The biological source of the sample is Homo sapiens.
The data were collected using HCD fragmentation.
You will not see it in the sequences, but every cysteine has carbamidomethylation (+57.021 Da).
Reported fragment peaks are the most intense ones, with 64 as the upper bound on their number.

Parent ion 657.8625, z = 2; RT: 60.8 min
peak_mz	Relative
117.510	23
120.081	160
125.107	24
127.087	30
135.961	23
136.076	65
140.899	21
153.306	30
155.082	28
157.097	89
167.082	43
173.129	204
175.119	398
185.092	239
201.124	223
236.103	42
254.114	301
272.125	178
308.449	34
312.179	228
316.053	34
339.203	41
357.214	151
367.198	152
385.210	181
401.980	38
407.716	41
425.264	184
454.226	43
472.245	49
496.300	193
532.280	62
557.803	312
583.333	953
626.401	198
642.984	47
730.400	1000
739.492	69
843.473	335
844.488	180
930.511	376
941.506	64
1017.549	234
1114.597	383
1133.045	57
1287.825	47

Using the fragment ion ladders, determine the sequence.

The precursor at m/z 657.8625, charge 2+, has a neutral mass of 1313.710 Da.

y series | from C-terminus | start H2O + H+ (19.018):
y1 175.119: +156.101 = R
y2 312.179: +137.060 = H
y3 425.264: +113.085 = L/I
y4 496.300: +71.036 = A
y5 583.333: +87.033 = S
y6 730.400: +147.067 = F
y8 930.511: +200.111 = a mass that would fit L/I + S, or T + V
y9 1017.549: +87.038 = S
y10 1114.597: +97.048 = P
What remains between the final y ion and the whole peptide (MH+)? 200.12 = a mass that would fit L/I + S, or T + V

b ions read from the N-terminal end; the starting point is a proton (1.007):
b2 201.124: +200.117 = a mass that would fit L/I + S, or T + V
b4 385.210: +184.086 = a mass that would fit P + S
b5 472.245: +87.035 = S

Joining the ladders at b 472.245 and y 730.400: 113.08 = L/I

Partial sequence: <gap 200.117>PSSLFSALHR. Mass does not tell L from I, so L stands for either.

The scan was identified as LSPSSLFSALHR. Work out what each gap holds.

Gap 200.117 -> LS (200.116)
The whole peptide comes to 1313.709 Da, against 1313.710 measured.

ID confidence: secure, 99%
Identified fragments:
m/z 120.081: F immonium
m/z 157.097: SP-CO internal
m/z 167.082: SP-H2O internal
m/z 173.129: a2
m/z 175.119: y1
m/z 185.092: SP internal
m/z 201.124: b2
m/z 254.114: SPS-H2O internal
m/z 272.125: SPS internal
m/z 312.179: y2
m/z 357.214: a4
m/z 367.198: b4-H2O
m/z 385.210: b4
m/z 425.264: y3
m/z 454.226: b5-H2O
m/z 472.245: b5
m/z 496.300: y4
m/z 532.280: PSSLF internal
m/z 557.803: y10(2+)
m/z 583.333: y5
m/z 730.400: y6
m/z 930.511: y8
m/z 1017.549: y9
m/z 1114.597: y10